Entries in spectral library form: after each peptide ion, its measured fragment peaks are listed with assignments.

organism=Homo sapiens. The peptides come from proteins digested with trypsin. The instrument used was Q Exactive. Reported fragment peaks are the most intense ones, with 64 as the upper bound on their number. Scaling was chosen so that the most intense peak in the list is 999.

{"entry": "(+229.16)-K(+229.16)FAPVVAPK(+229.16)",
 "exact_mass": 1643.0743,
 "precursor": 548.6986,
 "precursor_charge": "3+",
 "ms2": [[110.072, 43], [120.081, 42, "F immonium"], [141.102, 22, "int AP-CO"], [169.097, 25, "int AP"], [169.134, 109, "int PV-CO"], [173.150, 32], [176.160, 34], [186.153, 16], [188.160, 30], [197.128, 101, "int PV"], [230.170, 434, "cleaved tag"], [247.197, 22], [248.181, 62], [268.165, 17, "int APV"], [296.196, 42, "int PVV"], [298.176, 13], [301.187, 14], [313.244, 16], [315.204, 35], [318.212, 60], [330.270, 15], [343.254, 18], [367.258, 34], [376.276, 310, "y1"], [387.238, 13], [402.769, 21], [429.303, 27], [455.319, 13, "y2-H2O"], [472.324, 23], [473.328, 999, "y2"], [477.326, 13], [500.835, 25], [544.366, 254, "y3"], [559.433, 167, "a1"], [576.373, 16], [579.379, 18], [587.428, 304, "b1"], [622.423, 13], [643.434, 122, "y4"], [648.403, 26], [650.417, 26], [706.502, 398, "a2"], [734.497, 420, "b2"], [742.509, 23, "y5"], [754.429, 17], [761.542, 23], [777.540, 453, "a3"], [805.534, 777, "b3"], [839.555, 94, "y6"], [858.596, 110], [874.589, 31, "a4"], [902.587, 214, "b4"], [910.596, 16, "y7"], [938.563, 28], [973.659, 354, "a5"], [1001.655, 471, "b5"], [1051.703, 25], [1057.673, 13], [1072.727, 69, "a6"], [1096.684, 130], [1100.724, 172, "b6"], [1171.759, 73, "b7"], [1335.854, 13], [1485.958, 27]]}
Posterior probability: 99%

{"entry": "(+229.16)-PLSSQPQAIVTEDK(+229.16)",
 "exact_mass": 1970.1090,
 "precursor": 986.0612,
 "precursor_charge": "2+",
 "ms2": [[101.519, 32], [103.915, 31], [105.407, 35], [117.779, 42], [117.803, 41], [118.027, 49], [120.310, 36], [125.079, 56], [140.646, 48], [144.471, 37], [161.766, 43], [169.011, 48], [173.149, 69], [178.249, 899], [186.152, 62], [188.159, 75], [226.118, 148], [230.158, 77], [230.170, 999, "cleaved tag"], [297.155, 167, "int PQA"], [376.275, 451, "y1"], [393.850, 61], [396.737, 49], [410.239, 81, "int PQAI"], [412.311, 152, "a2"], [412.395, 54], [440.306, 229, "b2"], [491.301, 82, "y2"], [499.345, 92, "a3"], [527.339, 211, "b3"], [614.371, 141, "b4"], [631.399, 65], [671.559, 57], [714.435, 165, "a5"], [721.392, 106, "y4"], [742.430, 170, "b5"], [821.458, 106], [830.043, 63], [967.542, 76, "b7"], [1038.578, 71, "b8"], [1195.594, 61], [1419.915, 65]]}
Posterior probability: 99%

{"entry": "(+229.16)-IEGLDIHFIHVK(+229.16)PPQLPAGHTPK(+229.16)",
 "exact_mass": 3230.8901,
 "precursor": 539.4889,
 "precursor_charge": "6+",
 "ms2": [[101.071, 38, "Q immonium"], [110.071, 999, "H immonium"], [120.081, 36, "F immonium"], [141.102, 35], [166.061, 41], [167.093, 79, "int GH-CO"], [195.088, 101, "int GH"], [195.113, 42, "int PP"], [212.139, 35], [230.170, 714, "cleaved tag"], [239.114, 35, "int HT"], [251.150, 77, "int IH"], [257.140, 34, "int HF-CO"], [269.184, 34], [285.134, 55, "int HF"], [295.177, 57], [296.135, 40, "int GHT"], [313.244, 53], [315.259, 50, "a1"], [323.171, 111, "int PPQ"], [330.270, 44], [335.183, 80], [343.254, 102, "b1"], [363.178, 59, "int PAGH"], [376.276, 281, "y1"], [380.208, 51], [386.260, 188], [398.218, 125, "int IHF"], [408.261, 39], [446.215, 69], [455.318, 41, "y2-H2O"], [457.333, 58, "int VK(+229.16)"], [464.225, 34, "int PAGHT"], [472.297, 104, "b2"], [473.328, 889, "y2"], [483.312, 111], [529.319, 197, "b3"], [569.398, 34], [574.376, 143, "y3"], [594.392, 102, "int HVK(+229.16)"], [642.402, 60, "b4"], [680.428, 62, "int K(+229.16)PPQ"], [693.424, 100, "y15 3+"], [707.476, 51, "int IHVK(+229.16)"], [750.447, 93, "y5-H2O"], [756.426, 35], [757.429, 704, "b5"], [821.483, 73, "y6-H2O"], [854.543, 34], [870.513, 443, "b6"], [923.563, 34], [936.546, 37, "y7"], [979.577, 50, "b13 2+"], [991.603, 43], [1007.572, 451, "b7"], [1078.680, 163], [1126.564, 124], [1154.640, 246, "b8"], [1239.728, 47, "a9"], [1267.724, 116, "b9"], [1376.789, 65, "a10"], [1404.782, 74, "b10"], [1615.991, 72], [1861.110, 87, "b12"]]}
Posterior probability: 99%